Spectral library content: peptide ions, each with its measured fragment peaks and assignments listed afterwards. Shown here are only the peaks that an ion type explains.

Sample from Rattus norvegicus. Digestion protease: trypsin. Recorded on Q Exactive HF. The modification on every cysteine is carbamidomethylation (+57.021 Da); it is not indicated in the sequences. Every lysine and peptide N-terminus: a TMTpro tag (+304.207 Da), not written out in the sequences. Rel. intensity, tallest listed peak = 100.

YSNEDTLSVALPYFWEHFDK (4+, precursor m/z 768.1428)
159.113 5 int SV-CO
187.108 6 int SV
233.128 8 int PY-CO
258.145 11 int SVA
261.123 14 int PY
284.160 8 y4+++
408.192 13 int PYF
451.320 17 y1
468.278 19 b1
566.347 19 y2
669.353 23 b3
713.416 30 y3
723.314 10 int PYFWE
798.395 28 b4
850.474 43 y4
860.373 9 int PYFWEH
896.396 6 b5-NH3
913.422 51 b5
961.507 6 y5-H2O
979.517 19 y5
996.458 39 b6-H2O
1014.470 60 b6
1109.542 9 b7-H2O
1127.555 8 b7
1165.597 22 y6
1196.576 40 b8-H2O
1214.586 11 b8
1312.665 24 y7
1475.728 11 y8
1572.781 100 y9
1685.864 20 y10
1756.902 18 y11
1855.970 6 y12
1943.005 8 y13
Conf.: almost certain

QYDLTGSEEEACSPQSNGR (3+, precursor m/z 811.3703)
175.119 8 y1
226.118 7 int PQ
232.140 8 y2
241.082 11 int EE-H2O
259.092 15 int EE
433.215 18 y4
433.273 22 b1
596.336 14 b2
641.299 11 y6-NH3
658.326 84 y6
711.363 100 b3
745.358 64 y7
824.447 75 b4
905.388 72 y8
907.484 24 b5-H2O
925.494 63 b5
964.505 24 b6-H2O
976.426 59 y9
982.516 28 b6
1051.537 24 b7-H2O
1069.548 24 b7
1087.453 7 y10-H2O
1105.468 32 y10
1180.579 16 b8-H2O
1198.590 18 b8
1216.496 7 y11-H2O
1234.511 26 y11
1327.634 11 b9
1363.553 7 y12
1456.677 8 b10
1507.607 7 y14
Conf.: almost certain

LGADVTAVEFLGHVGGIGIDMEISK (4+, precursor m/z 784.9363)
110.071 20 imm(H)
120.081 23 imm(F)
143.118 13 int AV-CO
171.113 18 int AV
305.214 21 intact tag
418.297 12 b1
451.321 35 y1
538.352 100 y2
546.357 18 b3
651.436 32 y3
661.385 38 b4
760.454 21 b5
807.943 23 b13++
857.474 18 b14++
932.536 16 b7
999.549 11 b18++
1827.990 34 b16
Conf.: almost certain